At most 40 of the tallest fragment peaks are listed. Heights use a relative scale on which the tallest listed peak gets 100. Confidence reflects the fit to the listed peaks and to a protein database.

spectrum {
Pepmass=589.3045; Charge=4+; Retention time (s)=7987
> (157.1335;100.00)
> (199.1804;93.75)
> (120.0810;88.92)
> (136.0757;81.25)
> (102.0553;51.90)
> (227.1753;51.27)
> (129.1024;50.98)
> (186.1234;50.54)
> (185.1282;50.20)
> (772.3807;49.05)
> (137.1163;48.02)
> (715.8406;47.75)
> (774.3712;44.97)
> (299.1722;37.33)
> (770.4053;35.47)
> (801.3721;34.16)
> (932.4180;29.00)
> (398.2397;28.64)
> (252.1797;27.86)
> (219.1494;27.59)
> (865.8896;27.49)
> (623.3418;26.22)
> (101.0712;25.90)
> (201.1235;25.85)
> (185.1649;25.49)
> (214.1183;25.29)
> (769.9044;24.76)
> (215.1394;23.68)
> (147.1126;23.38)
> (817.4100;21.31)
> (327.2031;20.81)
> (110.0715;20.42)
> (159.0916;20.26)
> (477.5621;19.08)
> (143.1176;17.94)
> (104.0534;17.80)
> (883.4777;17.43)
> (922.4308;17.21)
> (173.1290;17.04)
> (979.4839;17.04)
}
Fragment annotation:
102.06  immonium E
104.05  immonium M
110.07  immonium H
129.10  y1-H2O
147.11  y1
157.13  a2
159.09  immonium W
185.13  b2
299.17  b3
327.20  INV internal
398.24  b4
477.56  y12+++
715.84  y12++
801.37  y14++
865.89  y15++
922.43  y16++
First choice: AINVLLEGNPDTHSWEM[Oxidation]VGKK
How sure: 0.90
PTMs: oxidation on M17
Formula: C103H164N28O33S
Theoretical neutral mass: 2353.1736 Da
Matched intensity: 39%
Protein: Ubiquitin-associated protein 2-like (UBAP2L, Q14157)
Protein positions: 82-102
Measured neutral mass: 2353.189 Da
Stretches of unproven order: A1-I2, G8-N9, P10-K20

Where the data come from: The sample is from Homo sapiens. Recorded for this sample: material: breast tumour tissue (FFPE) spiked with super-SILAC mix. For digestion, trypsin was used. Method used for fragmentation: HCD.